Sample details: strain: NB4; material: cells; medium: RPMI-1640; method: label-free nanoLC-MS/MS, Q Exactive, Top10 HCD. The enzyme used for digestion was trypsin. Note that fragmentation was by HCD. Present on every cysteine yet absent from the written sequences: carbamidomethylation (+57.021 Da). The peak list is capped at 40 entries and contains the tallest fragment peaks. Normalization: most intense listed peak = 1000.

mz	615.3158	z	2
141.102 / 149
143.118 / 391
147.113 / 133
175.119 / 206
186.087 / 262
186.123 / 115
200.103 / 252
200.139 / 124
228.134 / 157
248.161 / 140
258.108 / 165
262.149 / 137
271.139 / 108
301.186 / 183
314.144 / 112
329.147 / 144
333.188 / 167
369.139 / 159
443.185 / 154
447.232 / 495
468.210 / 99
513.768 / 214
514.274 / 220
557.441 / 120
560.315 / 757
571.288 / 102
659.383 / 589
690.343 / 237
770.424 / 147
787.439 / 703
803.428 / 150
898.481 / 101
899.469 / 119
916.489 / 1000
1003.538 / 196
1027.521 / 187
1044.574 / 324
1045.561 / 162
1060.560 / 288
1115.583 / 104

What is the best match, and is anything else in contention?
(carb)-AAQEQVLNASR, probability 99%

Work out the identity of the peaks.
175.119	y1
186.087	b2
200.103	int. AQ
200.139	int. QV-CO
228.134	int. QV
258.108	int. QE
262.149	y2
314.144	b3
329.147	int. AQE
333.188	y3
443.185	b4
447.232	y4
513.768	y9-H2O^2
514.274	y9-H2O^2 13C
560.315	y5
659.383	y6
770.424	y7-NH3
787.439	y7
898.481	y8-H2O
899.469	y8-NH3
916.489	y8
1027.521	y9-NH3
1115.583	y10